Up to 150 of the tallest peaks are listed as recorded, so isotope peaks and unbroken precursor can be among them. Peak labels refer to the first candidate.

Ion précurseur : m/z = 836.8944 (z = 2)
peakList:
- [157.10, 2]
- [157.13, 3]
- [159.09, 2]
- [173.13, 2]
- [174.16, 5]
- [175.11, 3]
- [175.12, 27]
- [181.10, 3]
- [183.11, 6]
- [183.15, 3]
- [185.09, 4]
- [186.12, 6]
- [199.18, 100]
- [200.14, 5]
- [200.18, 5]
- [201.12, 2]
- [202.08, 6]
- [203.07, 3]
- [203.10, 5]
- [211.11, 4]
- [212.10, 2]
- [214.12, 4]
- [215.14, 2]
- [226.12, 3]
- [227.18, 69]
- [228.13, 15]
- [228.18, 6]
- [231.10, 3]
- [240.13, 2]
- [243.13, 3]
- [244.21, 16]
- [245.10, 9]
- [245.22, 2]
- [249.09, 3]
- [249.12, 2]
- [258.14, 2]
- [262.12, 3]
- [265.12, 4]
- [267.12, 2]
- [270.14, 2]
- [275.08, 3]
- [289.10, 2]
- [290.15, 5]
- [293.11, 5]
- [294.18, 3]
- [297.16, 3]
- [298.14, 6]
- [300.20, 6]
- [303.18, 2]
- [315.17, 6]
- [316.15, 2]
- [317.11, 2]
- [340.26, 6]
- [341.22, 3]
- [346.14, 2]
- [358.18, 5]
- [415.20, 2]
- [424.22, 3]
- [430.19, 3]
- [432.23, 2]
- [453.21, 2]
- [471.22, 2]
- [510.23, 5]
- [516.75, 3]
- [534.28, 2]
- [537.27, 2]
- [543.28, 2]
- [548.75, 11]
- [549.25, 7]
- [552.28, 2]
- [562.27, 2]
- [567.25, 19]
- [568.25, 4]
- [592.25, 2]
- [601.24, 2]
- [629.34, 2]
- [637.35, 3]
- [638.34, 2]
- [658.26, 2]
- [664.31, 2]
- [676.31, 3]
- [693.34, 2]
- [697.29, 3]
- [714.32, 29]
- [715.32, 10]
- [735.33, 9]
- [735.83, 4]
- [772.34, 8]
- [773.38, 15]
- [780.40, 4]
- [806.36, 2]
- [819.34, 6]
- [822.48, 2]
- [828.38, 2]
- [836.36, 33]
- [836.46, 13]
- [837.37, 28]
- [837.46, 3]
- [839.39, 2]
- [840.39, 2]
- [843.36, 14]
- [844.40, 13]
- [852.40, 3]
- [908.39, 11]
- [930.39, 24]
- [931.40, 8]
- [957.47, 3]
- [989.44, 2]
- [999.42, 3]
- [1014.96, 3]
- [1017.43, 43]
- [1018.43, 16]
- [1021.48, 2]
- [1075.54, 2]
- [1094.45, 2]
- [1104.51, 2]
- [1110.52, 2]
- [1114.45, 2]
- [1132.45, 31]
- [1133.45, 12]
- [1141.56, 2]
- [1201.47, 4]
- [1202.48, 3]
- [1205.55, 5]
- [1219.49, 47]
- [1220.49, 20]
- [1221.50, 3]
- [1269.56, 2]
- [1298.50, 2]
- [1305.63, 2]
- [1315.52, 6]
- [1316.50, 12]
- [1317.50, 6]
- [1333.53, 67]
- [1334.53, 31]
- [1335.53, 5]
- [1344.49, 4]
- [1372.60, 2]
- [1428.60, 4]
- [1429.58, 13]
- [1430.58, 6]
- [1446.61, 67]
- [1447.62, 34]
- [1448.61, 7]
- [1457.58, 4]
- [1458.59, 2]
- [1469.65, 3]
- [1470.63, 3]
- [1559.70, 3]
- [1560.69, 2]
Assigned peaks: 175.12 -> y1; 290.15 -> y2; 453.21 -> y3; 510.23 -> y4; 567.25 -> y5; 714.32 -> y6; 843.36 -> y7; 930.39 -> y8; 1017.43 -> y9; 1132.45 -> y10; 1219.49 -> y11; 1333.53 -> y12; 1446.61 -> y13; 1559.70 -> y14; 227.18 -> b2; 340.26 -> b3; 697.29 -> y6-NH3; 999.42 -> y9-H2O; 1114.45 -> y10-H2O; 1201.47 -> y11-H2O; 601.24 -> y11-H2O^2; 1315.52 -> y12-H2O; 1316.50 -> y12-NH3; 658.26 -> y12-H2O^2; 1428.60 -> y13-H2O; 1429.58 -> y13-NH3; 199.18 -> a2; 828.38 -> p-NH3^2; 200.14 -> internal-LN-CO; 202.08 -> internal-NS; 203.07 -> internal-SD; 228.13 -> internal-LN; 262.12 -> internal-FGG; 297.16 -> internal-LNS-H2O; 315.17 -> internal-LNS; 317.11 -> internal-NSD; 341.22 -> internal-ILN; 430.19 -> internal-LNSD; 200.18 -> a2+i; 228.18 -> b2+i; 568.25 -> y5+i; 715.32 -> y6+i; 931.40 -> y8+i; 1018.43 -> y9+i; 1133.45 -> y10+i; 1202.48 -> y11-H2O+i; 1220.49 -> y11+i; 1221.50 -> y11+2i; 1317.50 -> y12-NH3+i; 1334.53 -> y12+i; 1335.53 -> y12+2i; 1430.58 -> y13-NH3+i; 1447.62 -> y13+i; 1448.61 -> y13+2i; 1560.69 -> y14+i
Sequence: IILNSDSSEFGGYDR (99%)
Chemical formula: C72H109N19O27 | Mass error: +0.1 ppm | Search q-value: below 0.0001 | Precursor neutral mass: 1671.774 Da

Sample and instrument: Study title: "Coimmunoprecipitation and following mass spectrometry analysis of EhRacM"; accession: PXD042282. Biological source: Entamoeba histolytica HM-1:IMSS. Experimental condition: strain: HM-1:IMSS; material: trophozoites; genotype: empty vector (pEhEx-HA mock); treatment: DSP crosslinking; medium: BIS medium; extract: anti-HA co-immunoprecipitation eluate. enzyme=trypsin. What were the spectra measured on? Orbitrap Fusion Lumos.